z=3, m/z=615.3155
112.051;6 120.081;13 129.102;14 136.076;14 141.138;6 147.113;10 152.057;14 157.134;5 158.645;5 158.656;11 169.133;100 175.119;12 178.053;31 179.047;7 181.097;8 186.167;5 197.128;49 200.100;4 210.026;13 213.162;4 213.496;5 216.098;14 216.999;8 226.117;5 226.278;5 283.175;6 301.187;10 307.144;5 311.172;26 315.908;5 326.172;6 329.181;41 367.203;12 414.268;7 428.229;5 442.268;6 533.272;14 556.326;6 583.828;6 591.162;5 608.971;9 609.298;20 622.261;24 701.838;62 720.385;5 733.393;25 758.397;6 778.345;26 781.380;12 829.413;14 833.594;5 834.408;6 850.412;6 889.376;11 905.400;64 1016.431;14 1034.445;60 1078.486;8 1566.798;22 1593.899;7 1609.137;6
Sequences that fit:
1. GGTLIPVQTAQGVSNNC[+57.0215]K: 0.90
Molecular formula: C76H130N24O27S
Theoretical neutral mass: 1842.9258 Da
Share of listed intensity explained: 29%
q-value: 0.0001
Precursor neutral mass: 1842.925 Da
Order not shown by the fragments: G1-T3, P6-Q8, T9-Q11, G12-V13, S14-N16
What each peak is: y1-H2O+ (129.102), y1+ (147.113), b3+ (216.098), a4+ (301.187), y2+ (307.144), b4-H2O+ (311.172), b4+ (329.181), a5+ (414.268), b5+ (442.268), y5+ (622.261), y13++ (701.838), y14++ (758.397), y7+ (778.345), y8-NH3+ (889.376), y10+ (1078.486)

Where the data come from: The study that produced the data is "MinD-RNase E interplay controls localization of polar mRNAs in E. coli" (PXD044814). The sample is from Escherichia coli. Minicells purified and lysed; anti-GFP pull-down of MS2-GFP-bound mRNA-protein complexes; on-bead trypsin digestion, C18 stage tips; nano-UPLC (Easy-nLC1000) 240-min gradient on Q Exactive Plus, HCD; MaxQuant/Perseus analysis. Sample conditions: strain: chi1488 (minicell-producing); material: minicells (cell poles); extract: anti-GFP pull-down of MS2-GFP-bound RNA, on-bead tryptic digest. The digestion used trypsin. MS used: Q Exactive Plus. These are deconvoluted peaks, so an ion of higher charge, the precursor included, can appear at its 1+ m/z.